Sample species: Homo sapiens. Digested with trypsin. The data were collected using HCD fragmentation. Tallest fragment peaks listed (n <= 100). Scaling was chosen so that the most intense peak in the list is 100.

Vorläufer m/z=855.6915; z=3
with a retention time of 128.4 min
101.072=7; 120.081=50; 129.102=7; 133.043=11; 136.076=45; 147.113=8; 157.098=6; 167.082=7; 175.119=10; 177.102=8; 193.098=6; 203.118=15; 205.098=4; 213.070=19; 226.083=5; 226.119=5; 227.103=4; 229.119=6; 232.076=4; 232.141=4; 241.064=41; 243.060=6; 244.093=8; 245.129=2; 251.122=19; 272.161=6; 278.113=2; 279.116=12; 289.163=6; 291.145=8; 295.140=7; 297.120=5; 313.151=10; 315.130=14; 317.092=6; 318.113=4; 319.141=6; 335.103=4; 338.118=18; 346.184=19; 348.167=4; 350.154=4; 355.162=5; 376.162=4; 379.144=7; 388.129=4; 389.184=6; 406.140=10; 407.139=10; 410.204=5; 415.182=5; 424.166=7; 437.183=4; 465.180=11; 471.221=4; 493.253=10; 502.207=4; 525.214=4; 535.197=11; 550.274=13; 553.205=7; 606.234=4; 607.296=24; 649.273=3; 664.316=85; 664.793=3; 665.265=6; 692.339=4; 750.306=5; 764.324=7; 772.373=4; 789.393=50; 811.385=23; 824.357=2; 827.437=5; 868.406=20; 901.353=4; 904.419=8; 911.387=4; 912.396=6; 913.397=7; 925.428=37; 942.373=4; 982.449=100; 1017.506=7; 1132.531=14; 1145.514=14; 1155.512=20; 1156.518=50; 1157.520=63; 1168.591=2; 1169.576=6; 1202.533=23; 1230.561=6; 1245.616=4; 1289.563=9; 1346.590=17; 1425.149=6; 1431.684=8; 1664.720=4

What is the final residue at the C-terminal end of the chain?
Arginine, i.e. R.

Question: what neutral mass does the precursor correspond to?
With 1.00728 as the proton mass, (m/z − 1.00728) × 3 = 2564.053 Da.

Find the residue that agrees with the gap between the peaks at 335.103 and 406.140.
gap=71.037; residue=alanine (A); residue mass=71.037

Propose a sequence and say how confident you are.
SSC[Carbamidomethyl]AFAGGYGGGFGSGYGGGFGGGFGGGR, probability 99%

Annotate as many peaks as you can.
982.449  y12
664.316  y8
120.081  imm(F)
136.076  imm(Y)
925.428  y11
607.296  y7
811.385  y9
1202.533  y14
868.406  y10
346.184  y4
1346.590  y16
1145.514  y13
550.274  y6
535.197  b5-H2O
133.043  imm(C(cam))
175.119  y1
493.253  y5
406.140  b4
1289.563  y15
177.102  internal GF-CO
553.205  b5
379.144  internal C[Carbamidomethyl]AF
319.141  internal GGGF
317.092  b3-H2O
289.163  y3
388.129  b4-H2O
525.214  a5
232.076  internal C[Carbamidomethyl]A
335.103  b3
205.098  internal GF
606.234  b6-H2O
232.141  y2
1664.720  y20
901.353  b9
664.793  y16-H2O++
278.113  internal GGY
824.357  y20-NH3++